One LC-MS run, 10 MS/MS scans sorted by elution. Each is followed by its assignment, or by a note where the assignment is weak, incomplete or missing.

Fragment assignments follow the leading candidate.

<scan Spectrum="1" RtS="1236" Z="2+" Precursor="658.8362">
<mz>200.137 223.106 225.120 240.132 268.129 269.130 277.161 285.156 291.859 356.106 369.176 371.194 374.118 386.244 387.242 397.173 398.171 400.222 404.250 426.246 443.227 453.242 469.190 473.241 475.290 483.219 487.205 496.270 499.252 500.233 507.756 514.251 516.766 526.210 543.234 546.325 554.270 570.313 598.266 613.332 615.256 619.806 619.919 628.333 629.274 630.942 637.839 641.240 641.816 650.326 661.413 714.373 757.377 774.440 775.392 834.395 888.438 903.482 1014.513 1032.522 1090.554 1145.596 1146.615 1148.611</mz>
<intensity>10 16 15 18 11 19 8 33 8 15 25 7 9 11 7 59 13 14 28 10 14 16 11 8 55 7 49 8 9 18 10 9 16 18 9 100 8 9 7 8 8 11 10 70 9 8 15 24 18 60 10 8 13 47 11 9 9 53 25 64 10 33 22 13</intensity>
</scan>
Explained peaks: 546.325 -> y5, 1032.522 -> y9, 650.326 -> prec-NH3++, 397.173 -> b3-NH3, 475.290 -> y4, 903.482 -> y8, 487.205 -> LEED internal, 774.440 -> y7, 285.156 -> b2, 1145.596 -> y10, 404.250 -> y3, 1014.513 -> y9-H2O, 641.240 -> b5-NH3, 526.210 -> b4-NH3, 516.766 -> y9++, 400.222 -> AAKE internal, 268.129 -> b2-NH3, 386.244 -> y3-H2O, 507.756 -> y9-H2O++, 543.234 -> b4, 374.118 -> EED internal, 371.194 -> DIAA internal
Rank 1: [Carbamyl]-QLEEDIAAKEK [weak, 45%]

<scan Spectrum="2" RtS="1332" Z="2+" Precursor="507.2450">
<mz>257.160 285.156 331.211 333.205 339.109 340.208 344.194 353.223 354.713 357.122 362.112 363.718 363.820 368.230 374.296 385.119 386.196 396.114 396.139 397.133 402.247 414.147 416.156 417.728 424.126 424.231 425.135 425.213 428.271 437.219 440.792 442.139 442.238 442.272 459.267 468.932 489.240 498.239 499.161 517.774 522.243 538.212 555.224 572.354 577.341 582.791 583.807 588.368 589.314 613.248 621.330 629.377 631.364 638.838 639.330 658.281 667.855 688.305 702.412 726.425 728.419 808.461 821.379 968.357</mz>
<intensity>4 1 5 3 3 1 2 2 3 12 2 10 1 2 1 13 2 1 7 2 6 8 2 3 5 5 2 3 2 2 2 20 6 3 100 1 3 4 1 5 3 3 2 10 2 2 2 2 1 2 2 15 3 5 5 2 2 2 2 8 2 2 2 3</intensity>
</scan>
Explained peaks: 459.267 -> y5, 442.139 -> b5, 629.377 -> y7, 385.119 -> b4, 357.122 -> a4, 572.354 -> y6, 363.718 -> y8++, 726.425 -> y8, 414.147 -> a5, 402.247 -> y4, 442.238 -> y5-NH3, 331.211 -> y3, 424.126 -> b5-H2O, 498.239 -> prec-H2O++, 257.160 -> y2-NH3, 555.224 -> b6, 285.156 -> GAGV internal
Rank 1: C[Pyro-carbamidomethyl]SGPGLGAGVR [moderate, 70%]

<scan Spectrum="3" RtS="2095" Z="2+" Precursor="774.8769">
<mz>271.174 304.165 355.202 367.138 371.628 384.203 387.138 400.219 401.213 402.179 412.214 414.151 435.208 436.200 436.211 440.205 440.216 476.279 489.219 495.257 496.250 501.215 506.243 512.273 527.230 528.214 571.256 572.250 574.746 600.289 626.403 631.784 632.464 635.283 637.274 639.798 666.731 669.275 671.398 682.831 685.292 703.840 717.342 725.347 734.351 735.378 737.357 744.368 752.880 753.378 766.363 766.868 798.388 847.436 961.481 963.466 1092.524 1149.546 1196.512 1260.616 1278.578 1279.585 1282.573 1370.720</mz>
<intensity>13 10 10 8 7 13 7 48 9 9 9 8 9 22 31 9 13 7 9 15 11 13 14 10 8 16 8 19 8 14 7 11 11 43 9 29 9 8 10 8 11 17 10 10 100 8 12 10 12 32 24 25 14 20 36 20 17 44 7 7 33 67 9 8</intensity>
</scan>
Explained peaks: 734.351 -> y6, 400.219 -> b3, 1149.546 -> y10, 635.283 -> y5, 961.481 -> y8, 1278.578 -> y11, 639.798 -> y11++, 766.868 -> prec-NH3++ isotope, 766.363 -> prec-NH3++, 847.436 -> y7, 1092.524 -> y9, 798.388 -> b7-NH3, 506.243 -> y4, 271.174 -> b2, 440.216 -> b4-NH3, 685.292 -> b6-NH3, 725.347 -> y12++, 304.165 -> y2, 489.219 -> y4-NH3, 435.208 -> y3, 571.256 -> b5-NH3
Rank 1: VK[Carbamyl]EGMNIVEAMER [weak, 45%]; alternatively [Carbamyl]-VKEGMNIVEAMER [weak, 45%]
Too few site-determining ions to place the modification firmly.

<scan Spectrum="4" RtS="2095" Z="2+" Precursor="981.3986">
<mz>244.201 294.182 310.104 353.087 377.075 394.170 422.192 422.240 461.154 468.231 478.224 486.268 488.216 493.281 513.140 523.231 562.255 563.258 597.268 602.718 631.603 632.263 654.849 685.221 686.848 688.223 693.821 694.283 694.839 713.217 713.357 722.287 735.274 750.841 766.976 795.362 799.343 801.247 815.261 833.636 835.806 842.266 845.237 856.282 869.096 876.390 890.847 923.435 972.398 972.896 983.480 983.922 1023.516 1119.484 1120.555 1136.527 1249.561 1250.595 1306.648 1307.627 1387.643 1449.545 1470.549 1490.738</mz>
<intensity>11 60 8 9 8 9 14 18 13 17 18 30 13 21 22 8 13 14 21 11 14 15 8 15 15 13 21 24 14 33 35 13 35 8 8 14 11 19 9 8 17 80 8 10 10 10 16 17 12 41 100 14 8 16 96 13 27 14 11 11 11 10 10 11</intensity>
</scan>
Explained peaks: 1120.555 -> y10, 842.266 -> b7, 294.182 -> y2, 972.896 -> prec-NH3++, 713.357 -> y7, 735.274 -> b12++, 713.217 -> b6, 693.821 -> y12++, 493.281 -> y5, 422.240 -> y4, 685.221 -> a6, 461.154 -> b8-H2O++, 972.398 -> prec-H2O++, 1023.516 -> y9
Rank 1: C[Carbamidomethyl]AC[Carbamidomethyl]SN[Ammonia-loss]HEPYFGYAGAFK [very weak, 35%]

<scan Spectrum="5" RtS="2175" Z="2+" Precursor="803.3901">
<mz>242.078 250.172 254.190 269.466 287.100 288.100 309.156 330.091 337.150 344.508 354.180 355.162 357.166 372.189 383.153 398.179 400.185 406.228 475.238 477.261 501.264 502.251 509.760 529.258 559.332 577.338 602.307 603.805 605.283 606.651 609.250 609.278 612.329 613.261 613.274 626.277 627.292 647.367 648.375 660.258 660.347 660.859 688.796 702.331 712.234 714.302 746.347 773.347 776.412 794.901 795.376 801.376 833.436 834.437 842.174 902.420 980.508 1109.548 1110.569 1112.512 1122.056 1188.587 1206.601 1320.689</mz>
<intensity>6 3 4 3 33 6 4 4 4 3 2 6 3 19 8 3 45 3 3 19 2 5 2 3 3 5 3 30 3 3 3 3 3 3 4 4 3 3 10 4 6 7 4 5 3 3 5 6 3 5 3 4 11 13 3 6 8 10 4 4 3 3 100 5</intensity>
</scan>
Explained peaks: 1206.601 -> y12, 400.185 -> b4, 287.100 -> b3, 603.805 -> y12++, 477.261 -> y5, 372.189 -> a4, 833.436 -> y9, 1109.548 -> y11, 980.508 -> y10, 383.153 -> b4-NH3, 660.347 -> y13++, 773.347 -> b7, 626.277 -> b6, 609.250 -> b6-NH3, 1188.587 -> y12-H2O, 406.228 -> y4, 776.412 -> y8, 647.367 -> y7
Rank 1: N[Deamidated]GNLPEFGEAVATASK [moderate, 70%]; alternatively NGN[Deamidated]LPEFGEAVATASK [very weak, 20%]
Too few site-determining ions to place the modification firmly.

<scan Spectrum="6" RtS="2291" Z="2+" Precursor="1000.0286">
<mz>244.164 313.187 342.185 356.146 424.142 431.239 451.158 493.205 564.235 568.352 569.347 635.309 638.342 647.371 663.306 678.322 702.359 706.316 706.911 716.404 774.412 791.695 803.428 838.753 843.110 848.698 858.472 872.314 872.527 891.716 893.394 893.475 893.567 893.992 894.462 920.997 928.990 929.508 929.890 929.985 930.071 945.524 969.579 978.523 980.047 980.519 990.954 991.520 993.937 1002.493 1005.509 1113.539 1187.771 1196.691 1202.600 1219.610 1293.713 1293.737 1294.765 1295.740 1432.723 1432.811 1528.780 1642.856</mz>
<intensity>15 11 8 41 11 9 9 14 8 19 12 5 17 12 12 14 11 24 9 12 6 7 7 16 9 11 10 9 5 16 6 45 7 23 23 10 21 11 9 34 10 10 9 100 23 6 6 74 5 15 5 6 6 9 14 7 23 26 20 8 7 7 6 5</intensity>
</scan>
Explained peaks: 991.520 -> prec-NH3++, 893.475 -> y16++, 356.146 -> PEE internal, 1293.737 -> y12, 706.316 -> b6, 928.990 -> y17++, 568.352 -> y5, 244.164 -> y2, 493.205 -> PEEH internal, 678.322 -> a6, 647.371 -> y12++, 1196.691 -> y11, 706.911 -> y13-H2O++, 1528.780 -> b14
Rank 1: [Carbamyl]-VAPEEHPTLLTEAPLNPK [weak, 40%]

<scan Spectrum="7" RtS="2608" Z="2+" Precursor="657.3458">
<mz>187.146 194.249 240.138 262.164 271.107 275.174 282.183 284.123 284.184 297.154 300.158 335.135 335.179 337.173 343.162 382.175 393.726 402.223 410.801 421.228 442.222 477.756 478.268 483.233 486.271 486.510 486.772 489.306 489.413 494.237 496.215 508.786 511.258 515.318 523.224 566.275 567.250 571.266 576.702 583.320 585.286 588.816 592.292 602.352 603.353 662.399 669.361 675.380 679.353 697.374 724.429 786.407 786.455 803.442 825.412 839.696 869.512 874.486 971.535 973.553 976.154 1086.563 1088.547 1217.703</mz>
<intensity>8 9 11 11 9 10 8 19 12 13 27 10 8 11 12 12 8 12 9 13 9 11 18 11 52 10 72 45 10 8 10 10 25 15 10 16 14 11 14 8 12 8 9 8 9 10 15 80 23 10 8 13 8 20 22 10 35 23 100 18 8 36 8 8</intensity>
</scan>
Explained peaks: 971.535 -> y8, 675.380 -> y5, 486.271 -> y8++, 489.306 -> y4, 1086.563 -> y9, 511.258 -> b5, 874.486 -> y7, 803.442 -> y6, 284.123 -> DPA internal, 786.407 -> y6-NH3, 297.154 -> PAQ internal, 343.162 -> b3, 402.223 -> y6++, 477.756 -> y8-NH3++, 275.174 -> y2, 697.374 -> PAQWTI internal
Rank 1: [Carbamyl]-ALDPAQWTIQK [strong, 85%]
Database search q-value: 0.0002

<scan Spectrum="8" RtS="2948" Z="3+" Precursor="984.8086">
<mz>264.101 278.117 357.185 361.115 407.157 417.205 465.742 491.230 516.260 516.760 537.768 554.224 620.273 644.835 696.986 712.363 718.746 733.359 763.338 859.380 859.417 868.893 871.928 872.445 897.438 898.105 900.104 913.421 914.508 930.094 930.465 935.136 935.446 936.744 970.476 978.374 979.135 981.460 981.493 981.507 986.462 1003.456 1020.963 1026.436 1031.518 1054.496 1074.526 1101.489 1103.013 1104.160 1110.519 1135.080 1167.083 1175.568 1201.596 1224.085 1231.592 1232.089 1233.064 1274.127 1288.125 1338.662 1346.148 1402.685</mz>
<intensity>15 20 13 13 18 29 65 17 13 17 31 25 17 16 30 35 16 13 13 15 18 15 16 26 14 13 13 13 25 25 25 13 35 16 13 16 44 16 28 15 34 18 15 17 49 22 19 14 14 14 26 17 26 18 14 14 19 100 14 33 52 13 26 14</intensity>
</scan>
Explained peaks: nothing assigned
Rank 1: not identified

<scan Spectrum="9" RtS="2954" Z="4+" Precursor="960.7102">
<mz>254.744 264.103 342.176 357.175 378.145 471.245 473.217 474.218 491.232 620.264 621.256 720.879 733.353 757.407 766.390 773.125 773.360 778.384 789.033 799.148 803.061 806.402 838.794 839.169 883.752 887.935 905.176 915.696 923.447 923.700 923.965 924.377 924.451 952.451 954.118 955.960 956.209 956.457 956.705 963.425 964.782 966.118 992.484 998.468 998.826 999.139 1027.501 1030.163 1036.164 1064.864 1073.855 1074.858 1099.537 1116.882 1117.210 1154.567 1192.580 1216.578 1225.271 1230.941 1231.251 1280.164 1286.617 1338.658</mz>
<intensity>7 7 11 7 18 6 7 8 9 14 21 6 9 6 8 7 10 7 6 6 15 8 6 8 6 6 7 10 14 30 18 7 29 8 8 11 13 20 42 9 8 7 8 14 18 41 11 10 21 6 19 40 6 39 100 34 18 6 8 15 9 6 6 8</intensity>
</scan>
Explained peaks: 1117.210 -> b29+++ isotope, 956.705 -> prec-NH3++++ 2nd isotope, 1116.882 -> b29+++, 1154.567 -> b30+++, 1036.164 -> b27+++, 956.457 -> prec-NH3++++ isotope, 1073.855 -> b28+++, 378.145 -> y3, 1192.580 -> b31+++, 620.264 -> y5, 998.468 -> b26+++, 956.209 -> prec-NH3++++, 955.960 -> prec-H2O++++, 342.176 -> LNN internal, 733.353 -> y6, 491.232 -> y4, 964.782 -> b25+++, 264.103 -> y2, 473.217 -> y4-H2O, 357.175 -> ENL internal, 1286.617 -> y11-NH3, 883.752 -> b23+++
Rank 1: SIDDLEEKVAHAKEENLSMHQMLDQTLLELNNM picked at isotope +1 [very weak, 35%]; alternatively SIDDLEEKVAHAKEEN[Deamidated]LSMHQMLDQTLLELNNM [very weak, 25%]; alternatively SIDDLEEKVAHAKEENLSMHQMLDQ[Deamidated]TLLELNNM [very weak, 10%]; alternatively SIDDLEEKVAHAKEENLSMHQ[Deamidated]MLDQTLLELNNM [very weak, 10%]

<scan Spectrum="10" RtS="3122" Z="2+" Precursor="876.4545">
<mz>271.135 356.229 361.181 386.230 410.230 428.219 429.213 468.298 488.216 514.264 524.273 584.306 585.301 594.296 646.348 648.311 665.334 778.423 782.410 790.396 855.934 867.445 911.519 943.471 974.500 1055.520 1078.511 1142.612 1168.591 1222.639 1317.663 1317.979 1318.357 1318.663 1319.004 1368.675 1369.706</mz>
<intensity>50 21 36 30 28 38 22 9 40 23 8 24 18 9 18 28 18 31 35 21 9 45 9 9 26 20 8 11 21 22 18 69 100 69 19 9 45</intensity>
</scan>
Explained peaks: 271.135 -> b2, 867.445 -> prec-H2O++, 428.219 -> NLEA internal, 778.423 -> y8, 648.311 -> y7-NH3, 974.500 -> b8, 584.306 -> b5, 1168.591 -> y11, 356.229 -> a3, 1055.520 -> y10, 665.334 -> y7, 594.296 -> y6, 1368.675 -> y13
Rank 1: [Carbamyl]-LNLEAINYLAAGGDFK [very weak, 35%]

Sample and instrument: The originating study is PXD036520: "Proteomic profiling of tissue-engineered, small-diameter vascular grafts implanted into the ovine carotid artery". The biological source of the sample is Ovis aries. Proteolysis: trypsin. Acquired on timsTOF Pro.